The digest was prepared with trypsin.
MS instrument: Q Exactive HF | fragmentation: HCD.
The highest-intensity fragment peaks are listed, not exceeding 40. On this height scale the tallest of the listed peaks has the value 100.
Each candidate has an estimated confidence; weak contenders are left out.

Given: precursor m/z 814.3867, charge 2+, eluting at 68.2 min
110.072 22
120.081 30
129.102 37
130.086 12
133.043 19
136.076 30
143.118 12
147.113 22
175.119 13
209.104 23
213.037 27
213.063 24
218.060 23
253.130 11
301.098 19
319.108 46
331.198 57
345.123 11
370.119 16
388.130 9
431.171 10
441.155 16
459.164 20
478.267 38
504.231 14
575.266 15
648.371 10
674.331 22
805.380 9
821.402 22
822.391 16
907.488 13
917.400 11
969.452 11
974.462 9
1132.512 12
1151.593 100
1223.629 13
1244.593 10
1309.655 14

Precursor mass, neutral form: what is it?
1626.759 Da = 2 × (m/z − 1.00728).

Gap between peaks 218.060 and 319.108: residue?
The gap comes to 101.048. The residue that fits is threonine (T), residue mass 101.048.

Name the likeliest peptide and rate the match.
C[Carbamidomethyl]GTSAPFMQAVFPSK, probability 99%

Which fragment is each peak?
  1151.593 y10
  331.198 y3
  319.108 b3
  478.267 y4
  129.102 y1-H2O
  120.081 imm. F
  218.060 b2
  674.331 int. PFMQAV
  147.113 y1
  459.164 b5-H2O
  133.043 a1
  301.098 b3-H2O
  575.266 int. PFMQA
  504.231 int. PFMQ
  1309.655 y12
  130.086 y1-NH3
  648.371 y6
  805.380 precursor-H2O++
  388.130 b4-H2O

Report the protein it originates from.
Venom phosphodiesterase CdcPDE (LOC100536156, A0AC58HZM9), residues 185 to 199.

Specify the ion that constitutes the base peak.
For m/z 1151.593, the assignment is y10: the last 10 residues (PFMQAVFPSK), charge 1+.

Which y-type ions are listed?
y1, y3, y4, y6, y10 and y12.

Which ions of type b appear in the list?
b2 and b3.